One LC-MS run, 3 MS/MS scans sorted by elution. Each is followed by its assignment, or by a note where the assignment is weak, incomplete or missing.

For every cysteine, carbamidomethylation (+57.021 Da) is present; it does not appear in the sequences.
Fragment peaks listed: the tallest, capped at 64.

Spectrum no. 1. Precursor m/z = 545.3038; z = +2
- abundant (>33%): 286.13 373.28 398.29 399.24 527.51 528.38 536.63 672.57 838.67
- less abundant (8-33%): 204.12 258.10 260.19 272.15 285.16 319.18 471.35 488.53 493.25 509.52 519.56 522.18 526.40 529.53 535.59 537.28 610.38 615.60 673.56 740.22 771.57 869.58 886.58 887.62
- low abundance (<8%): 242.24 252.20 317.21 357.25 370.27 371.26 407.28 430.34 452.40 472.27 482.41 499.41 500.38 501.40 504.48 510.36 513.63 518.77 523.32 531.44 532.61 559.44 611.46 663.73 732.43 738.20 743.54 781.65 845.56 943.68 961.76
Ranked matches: unknown
Observed mass: 1088.593 Da

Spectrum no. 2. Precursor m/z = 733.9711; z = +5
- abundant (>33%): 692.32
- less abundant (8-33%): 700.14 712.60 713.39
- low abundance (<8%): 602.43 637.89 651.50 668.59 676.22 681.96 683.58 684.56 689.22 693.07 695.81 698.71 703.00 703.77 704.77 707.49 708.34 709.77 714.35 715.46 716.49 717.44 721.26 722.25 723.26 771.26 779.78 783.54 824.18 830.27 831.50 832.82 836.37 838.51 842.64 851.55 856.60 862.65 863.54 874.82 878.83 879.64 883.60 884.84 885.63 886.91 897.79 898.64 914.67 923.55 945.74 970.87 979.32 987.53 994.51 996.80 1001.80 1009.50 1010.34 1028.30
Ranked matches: unknown
Observed mass: 3664.819 Da

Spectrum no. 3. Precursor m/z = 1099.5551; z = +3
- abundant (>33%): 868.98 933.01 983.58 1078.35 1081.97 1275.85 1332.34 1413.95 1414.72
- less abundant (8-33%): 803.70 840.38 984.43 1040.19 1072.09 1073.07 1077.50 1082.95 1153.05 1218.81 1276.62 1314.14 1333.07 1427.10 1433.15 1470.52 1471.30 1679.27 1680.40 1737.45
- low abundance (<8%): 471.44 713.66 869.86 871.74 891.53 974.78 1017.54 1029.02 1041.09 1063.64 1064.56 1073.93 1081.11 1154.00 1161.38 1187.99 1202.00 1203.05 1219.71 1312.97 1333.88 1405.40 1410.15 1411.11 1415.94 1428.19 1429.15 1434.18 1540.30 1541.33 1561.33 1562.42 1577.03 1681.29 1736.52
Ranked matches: {"DDQIYINDELITKPVINCAPIDEIFGYK": "50%", "anything else": "50%"}
Observed mass: 3295.643 Da
Peak assignments: y(7) 871.74; y(9) 1081.97; y(10) 1153.05; y(11) 1312.97; y(12) 1427.10; b(11) 1333.07; b(10)-H2O 1202.00; y(9) isotope 1082.95; y(10) isotope 1154.00; b(11) isotope 1333.88; y(12) isotope 1428.19

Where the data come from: The study's record names Mycoplasmoides genitalium G37 and Mycoplasma mycoides subsp. capri str. GM12. Experimental condition: strain: JCVI-Syn3A; material: membrane-enriched cell fraction; genotype: synthetic minimal genome; medium: SP4 medium with 3 mg/mL maltose; time: stationary phase; extract: trypsin/Lys-C digest, C18 cleanup. enzyme=trypsin. Run on LTQ Orbitrap Velos Pro. Low-resolution MS/MS; allow 0.5 m/z on fragment masses.